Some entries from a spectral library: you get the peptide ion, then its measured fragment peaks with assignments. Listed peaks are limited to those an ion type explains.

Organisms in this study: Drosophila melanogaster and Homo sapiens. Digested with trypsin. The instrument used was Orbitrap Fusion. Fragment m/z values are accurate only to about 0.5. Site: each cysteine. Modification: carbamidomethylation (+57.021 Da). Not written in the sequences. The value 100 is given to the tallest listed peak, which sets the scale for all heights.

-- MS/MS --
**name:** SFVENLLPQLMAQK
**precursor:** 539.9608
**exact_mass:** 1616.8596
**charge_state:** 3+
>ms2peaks
[120.08,43] (immonium F)
[129.06,69] (y1-H2O)
[147.09,32] (y1)
[235.17,24] (b2)
[408.13,38] (y7++)
[477.01,25] (y4)
[521.17,25] (y9++)
[573.23,24] (y5-NH3)
[577.15,43] (b5)
[673.31,22] (b6-NH3)
[690.38,57] (b6)
[803.35,100] (b7)
[815.31,50] (y7)
[816.31,24] (y7 M+1)
How sure: 0.99